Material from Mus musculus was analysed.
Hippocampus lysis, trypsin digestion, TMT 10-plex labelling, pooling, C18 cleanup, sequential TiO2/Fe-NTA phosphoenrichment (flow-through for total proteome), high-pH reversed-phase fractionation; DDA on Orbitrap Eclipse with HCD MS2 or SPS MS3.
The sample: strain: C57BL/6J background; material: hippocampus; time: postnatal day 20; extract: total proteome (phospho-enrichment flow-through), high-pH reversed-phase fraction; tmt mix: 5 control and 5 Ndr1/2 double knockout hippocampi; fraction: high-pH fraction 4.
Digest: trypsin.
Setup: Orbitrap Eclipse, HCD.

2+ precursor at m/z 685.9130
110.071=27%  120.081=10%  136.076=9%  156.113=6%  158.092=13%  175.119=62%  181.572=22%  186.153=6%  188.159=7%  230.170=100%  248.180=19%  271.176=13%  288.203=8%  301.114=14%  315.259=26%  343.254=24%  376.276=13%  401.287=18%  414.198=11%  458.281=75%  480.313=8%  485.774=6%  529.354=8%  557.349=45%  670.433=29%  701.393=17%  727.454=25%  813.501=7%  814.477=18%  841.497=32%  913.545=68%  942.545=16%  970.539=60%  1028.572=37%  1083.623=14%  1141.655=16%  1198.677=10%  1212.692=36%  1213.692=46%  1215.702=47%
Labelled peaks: 175.119 = y1+ +R; 288.203 = y2+ +L; 401.287 = y3+ +I; 701.393 = y6+ +GNE; 814.477 = y7+ +I; 913.545 = y8+ +V; 1028.572 = y9+ +D; 343.254 = b1+ +(tmt)-I; 458.281 = b2+ +D; 557.349 = b3+ +V; 670.433 = b4+ +I; 727.454 = b5+ +G; 841.497 = b6+ +N; 970.539 = b7+ +E; 1083.623 = b8+ +I; 158.092 = y1-NH3+; 271.176 = y2-NH3+; 315.259 = a1+; 529.354 = a3+; 813.501 = a6+; 942.545 = a7+; 301.114 = internal GNE; 414.198 = internal IGNE; 230.170 = tag ion
Match: (tmt)-IDVIGNEILR
Confidence: near certain, 99%
PTMs: a TMT 6/10/11-plex tag on the N-terminus
Formula: C58[13C]4H108N15[15N]O18
Intensity explained: 72%
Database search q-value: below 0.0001
From protein: CAP-Gly domain-containing linker protein 3 (Clip3, B9EHT4)
Position in protein: 96-105
Taxon: Mus musculus
Measured neutral mass: 1369.811 Da
Stretches of unproven order: none